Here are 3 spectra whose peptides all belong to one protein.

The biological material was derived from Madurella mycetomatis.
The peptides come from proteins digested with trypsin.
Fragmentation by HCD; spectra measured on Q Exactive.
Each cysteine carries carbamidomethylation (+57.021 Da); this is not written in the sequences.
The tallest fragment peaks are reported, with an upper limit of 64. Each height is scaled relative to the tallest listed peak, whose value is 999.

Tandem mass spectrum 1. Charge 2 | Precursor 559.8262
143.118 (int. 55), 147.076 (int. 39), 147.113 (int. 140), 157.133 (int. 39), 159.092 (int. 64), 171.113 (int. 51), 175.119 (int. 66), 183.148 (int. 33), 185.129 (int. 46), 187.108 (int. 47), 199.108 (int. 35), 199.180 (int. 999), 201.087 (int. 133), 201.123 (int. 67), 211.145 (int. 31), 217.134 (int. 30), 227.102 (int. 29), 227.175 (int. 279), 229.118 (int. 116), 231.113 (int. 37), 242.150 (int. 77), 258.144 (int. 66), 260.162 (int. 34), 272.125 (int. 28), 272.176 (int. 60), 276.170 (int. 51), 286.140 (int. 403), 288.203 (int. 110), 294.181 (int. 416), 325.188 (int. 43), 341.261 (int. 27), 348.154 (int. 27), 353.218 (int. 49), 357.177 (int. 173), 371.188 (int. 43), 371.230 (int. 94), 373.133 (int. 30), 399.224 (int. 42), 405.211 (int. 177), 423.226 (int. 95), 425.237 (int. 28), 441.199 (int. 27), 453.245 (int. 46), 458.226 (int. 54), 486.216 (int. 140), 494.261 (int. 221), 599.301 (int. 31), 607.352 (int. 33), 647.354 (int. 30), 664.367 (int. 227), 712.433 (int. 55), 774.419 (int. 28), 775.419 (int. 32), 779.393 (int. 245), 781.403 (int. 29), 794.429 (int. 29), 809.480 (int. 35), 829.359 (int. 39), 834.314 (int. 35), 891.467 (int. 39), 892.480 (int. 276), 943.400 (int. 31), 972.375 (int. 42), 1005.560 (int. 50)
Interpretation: IIIDGIAEFK
Certainty: 99%
Ions assigned:
143.118,GI-28 internal
147.113,y(1)
157.133,IA-28 internal
171.113,GI internal
185.129,IA internal
199.180,a(2)
201.087,AE internal
201.123,ID-28 internal
227.175,b(2)
229.118,ID internal
242.150,GIA internal
276.170,y(2)-18
286.140,IDG internal
294.181,y(2)
348.154,AEF internal
357.177,DGIA internal
399.224,IIDG internal
405.211,y(3)-18
423.226,y(3)
494.261,y(4)
607.352,y(5)
664.367,y(6)
779.393,y(7)
892.480,y(8)
1005.560,y(9)

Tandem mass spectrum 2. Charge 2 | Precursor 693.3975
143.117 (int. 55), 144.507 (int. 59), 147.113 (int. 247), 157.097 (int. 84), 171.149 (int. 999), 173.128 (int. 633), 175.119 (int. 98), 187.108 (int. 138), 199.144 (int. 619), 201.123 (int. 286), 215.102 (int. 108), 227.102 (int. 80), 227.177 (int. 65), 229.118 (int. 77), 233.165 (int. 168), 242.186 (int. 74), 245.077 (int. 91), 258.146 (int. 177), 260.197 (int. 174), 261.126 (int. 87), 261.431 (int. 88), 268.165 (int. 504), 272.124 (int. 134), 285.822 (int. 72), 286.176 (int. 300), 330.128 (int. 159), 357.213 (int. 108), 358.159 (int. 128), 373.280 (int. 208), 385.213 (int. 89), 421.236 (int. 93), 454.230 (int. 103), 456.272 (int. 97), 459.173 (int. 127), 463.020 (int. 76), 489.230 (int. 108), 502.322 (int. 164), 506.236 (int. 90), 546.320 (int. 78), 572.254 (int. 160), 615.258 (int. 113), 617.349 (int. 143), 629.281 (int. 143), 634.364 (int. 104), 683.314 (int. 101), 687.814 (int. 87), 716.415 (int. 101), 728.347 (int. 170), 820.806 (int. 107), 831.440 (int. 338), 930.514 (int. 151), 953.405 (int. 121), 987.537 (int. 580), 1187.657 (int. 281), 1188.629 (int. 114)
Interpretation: VVSIGVDVDELLK
Certainty: 99%
Ions assigned:
147.113,y(1)
157.097,GV internal
171.149,a(2)
173.128,SI-28 internal
187.108,VS internal
199.144,b(2)
201.123,SI internal
215.102,VD internal
227.177,LL internal
242.186,y(2)-18
245.077,DE internal
258.146,SIG internal
260.197,y(2)
268.165,b(3)-18
272.124,GVD internal
286.176,b(3)
330.128,DVD internal
357.213,VSIG internal
358.159,DEL internal
373.280,y(3)
459.173,DVDE internal
502.322,y(4)
617.349,y(5)
716.415,y(6)
831.440,y(7)
930.514,y(8)
987.537,y(9)
1187.657,y(11)

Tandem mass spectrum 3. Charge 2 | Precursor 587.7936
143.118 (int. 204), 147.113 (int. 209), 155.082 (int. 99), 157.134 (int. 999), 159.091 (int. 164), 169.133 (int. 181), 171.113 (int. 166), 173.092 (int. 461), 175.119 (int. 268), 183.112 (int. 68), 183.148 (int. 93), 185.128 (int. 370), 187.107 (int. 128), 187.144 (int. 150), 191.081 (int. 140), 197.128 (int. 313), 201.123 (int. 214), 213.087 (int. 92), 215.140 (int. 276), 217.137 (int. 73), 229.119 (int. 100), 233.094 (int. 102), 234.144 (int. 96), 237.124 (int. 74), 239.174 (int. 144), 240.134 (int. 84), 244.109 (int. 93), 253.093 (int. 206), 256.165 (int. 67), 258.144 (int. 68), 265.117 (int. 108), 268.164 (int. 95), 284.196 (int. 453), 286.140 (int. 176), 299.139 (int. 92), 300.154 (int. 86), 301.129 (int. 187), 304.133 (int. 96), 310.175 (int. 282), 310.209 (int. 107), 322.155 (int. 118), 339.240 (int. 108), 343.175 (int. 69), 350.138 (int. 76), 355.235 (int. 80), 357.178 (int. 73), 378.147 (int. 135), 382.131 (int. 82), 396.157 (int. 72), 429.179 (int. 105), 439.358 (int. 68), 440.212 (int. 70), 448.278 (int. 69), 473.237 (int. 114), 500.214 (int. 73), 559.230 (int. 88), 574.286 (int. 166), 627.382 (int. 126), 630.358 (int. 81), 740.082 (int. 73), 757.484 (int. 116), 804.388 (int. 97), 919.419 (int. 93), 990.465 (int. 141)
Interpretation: AIADVMTYYK
Certainty: 99%
Ions assigned:
147.113,y(1)
157.134,a(2)
185.128,b(2)
256.165,b(3)
286.140,ADV internal
300.154,IAD internal
310.175,y(2)
378.147,MTY-18 internal
396.157,MTY internal
473.237,y(3)
574.286,y(4)
804.388,y(6)
919.419,y(7)
990.465,y(8)

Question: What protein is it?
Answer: Alanine--tRNA ligase (ALA1, A0A175W3M3).

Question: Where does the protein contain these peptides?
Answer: IIIDGIAEFK (638-647), VVSIGVDVDELLK (783-795), AIADVMTYYK (954-963).

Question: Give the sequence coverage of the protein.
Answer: 33 of the 1051 residues, or 3%.